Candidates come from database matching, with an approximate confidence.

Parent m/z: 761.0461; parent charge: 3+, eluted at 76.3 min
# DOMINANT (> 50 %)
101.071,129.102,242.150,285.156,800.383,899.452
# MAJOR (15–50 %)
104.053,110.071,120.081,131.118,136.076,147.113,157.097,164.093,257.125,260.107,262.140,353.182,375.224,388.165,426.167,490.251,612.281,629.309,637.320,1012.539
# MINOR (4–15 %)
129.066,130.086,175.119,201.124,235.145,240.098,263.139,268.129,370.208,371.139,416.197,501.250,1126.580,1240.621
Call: (carb)-LQMQQLQQNNIVYFDLDK, weak
Observed mass: 2280.116 Da
Interpreted peaks:
ion	m/z
Imm-Q	101.071
Imm-M	104.053
Imm-F	120.081
a1	129.102
y1-NH3	130.086
Imm-Y	136.076
y1	147.113
b1	157.097
int. VY-CO	235.145
int. QL	242.150
int. QQ	257.125
int. QM	260.107
y2	262.140
int. VY	263.139
b2-NH3	268.129
b2	285.156
int. QQL	370.208
y3	375.224
int. QMQ	388.165
b3	416.197
int. YFD	426.167
y4	490.251
int. MQQL	501.250
y5	637.320
y6	800.383
y7	899.452
y8	1012.539
y9	1126.580
y10	1240.621

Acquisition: Digestion protease: trypsin. Fragmentation type: HCD.